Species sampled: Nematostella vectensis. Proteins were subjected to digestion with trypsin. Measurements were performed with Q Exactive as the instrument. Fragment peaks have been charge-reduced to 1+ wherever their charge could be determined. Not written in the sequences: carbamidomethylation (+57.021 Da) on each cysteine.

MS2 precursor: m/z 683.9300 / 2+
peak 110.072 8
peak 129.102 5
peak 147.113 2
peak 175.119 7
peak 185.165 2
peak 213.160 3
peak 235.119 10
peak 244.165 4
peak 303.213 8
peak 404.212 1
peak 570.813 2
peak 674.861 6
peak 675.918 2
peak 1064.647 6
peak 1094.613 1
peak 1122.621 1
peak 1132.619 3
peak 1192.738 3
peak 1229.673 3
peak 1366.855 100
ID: VLVVSIARPEKR
Probability correct: 0.90
Mods: none | Elemental formula: C61H111N19O16 | Calculated monoisotopic mass: 1365.8456 Da | Mass error: -0.1 ppm | Cleavages seen: 3 of 11 | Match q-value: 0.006 | Protein: Uncharacterized protein (NEMVEDRAFT_v1g175175, A7SWZ6) | Position in protein: 38-49 | Species: Nematostella vectensis | Neutral mass: 1365.845 Da
Labelled peaks:
- y1, 175.119
- a2, 185.165
- b2, 213.160
- y2, 303.213
- b10, 1064.647
- b11, 1192.738
- p, 1366.855